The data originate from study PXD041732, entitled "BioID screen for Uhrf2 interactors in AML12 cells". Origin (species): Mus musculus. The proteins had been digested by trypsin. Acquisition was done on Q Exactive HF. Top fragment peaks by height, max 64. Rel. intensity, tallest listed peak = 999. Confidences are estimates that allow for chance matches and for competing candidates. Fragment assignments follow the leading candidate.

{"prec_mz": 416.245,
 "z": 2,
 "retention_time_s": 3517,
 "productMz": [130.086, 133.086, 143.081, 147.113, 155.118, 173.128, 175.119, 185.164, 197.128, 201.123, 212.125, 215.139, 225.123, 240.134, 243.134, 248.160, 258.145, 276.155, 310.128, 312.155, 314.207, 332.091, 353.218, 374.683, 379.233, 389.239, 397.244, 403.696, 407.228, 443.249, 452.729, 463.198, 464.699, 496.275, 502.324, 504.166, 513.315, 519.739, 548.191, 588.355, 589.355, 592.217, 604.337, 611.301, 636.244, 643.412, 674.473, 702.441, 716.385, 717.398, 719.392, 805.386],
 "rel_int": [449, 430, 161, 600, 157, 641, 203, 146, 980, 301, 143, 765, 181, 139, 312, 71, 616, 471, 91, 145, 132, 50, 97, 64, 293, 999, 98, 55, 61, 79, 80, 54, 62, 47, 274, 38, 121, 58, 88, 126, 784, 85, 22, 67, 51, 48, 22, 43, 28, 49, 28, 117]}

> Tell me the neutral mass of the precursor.
M = (m/z − 1.00728) × 2 = 830.475 Da.

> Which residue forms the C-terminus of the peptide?
Lysine, K.

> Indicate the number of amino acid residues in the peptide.
Its length is 7 residues.

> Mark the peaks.
m/z 147.113: y1 +K
m/z 276.155: y2 +E
m/z 389.239: y3 +L
m/z 502.324: y4 +I
m/z 589.355: y5 +S
m/z 702.441: y6 +L
m/z 243.134: b2 +EL
m/z 443.249: b4 +SI
m/z 130.086: y1-NH3
m/z 258.145: y2-H2O
m/z 225.123: b2-H2O
m/z 312.155: b3-H2O
m/z 215.139: a2
m/z 173.128: int. LS-CO
m/z 201.123: int. LS
m/z 314.207: int. LSI

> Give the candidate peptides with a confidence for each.
ELSILEK (99%)